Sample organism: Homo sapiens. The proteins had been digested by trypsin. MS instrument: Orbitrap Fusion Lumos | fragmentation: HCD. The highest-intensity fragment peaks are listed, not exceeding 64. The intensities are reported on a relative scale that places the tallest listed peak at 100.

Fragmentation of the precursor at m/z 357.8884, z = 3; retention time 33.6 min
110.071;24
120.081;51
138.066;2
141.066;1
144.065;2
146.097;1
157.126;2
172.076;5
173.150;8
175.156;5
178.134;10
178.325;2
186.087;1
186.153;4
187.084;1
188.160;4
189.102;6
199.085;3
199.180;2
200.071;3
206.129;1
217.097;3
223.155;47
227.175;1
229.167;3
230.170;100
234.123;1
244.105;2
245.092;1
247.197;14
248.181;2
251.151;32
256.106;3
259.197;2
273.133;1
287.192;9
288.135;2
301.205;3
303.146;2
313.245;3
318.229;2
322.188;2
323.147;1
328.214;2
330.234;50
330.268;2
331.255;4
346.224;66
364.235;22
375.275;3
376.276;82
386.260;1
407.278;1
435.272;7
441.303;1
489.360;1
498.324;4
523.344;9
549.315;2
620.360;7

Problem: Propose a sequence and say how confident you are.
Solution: HILANFK[TMT6plex] - 95%

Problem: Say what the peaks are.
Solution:
110.07,immonium H
120.08,immonium F
186.09,int(AN)
199.18,int(IL-CO)
223.16,a2
227.18,int(IL)
230.17,cleaved tag
251.15,b2
346.22,b3-H2O
364.24,b3
376.28,y1
407.28,a4
435.27,b4
523.34,y2
549.32,b5
620.36,y3-NH3

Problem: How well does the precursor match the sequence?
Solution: The deviation from the calculated m/z of 357.8886 is -0.5 ppm.

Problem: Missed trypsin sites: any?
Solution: Count: 0.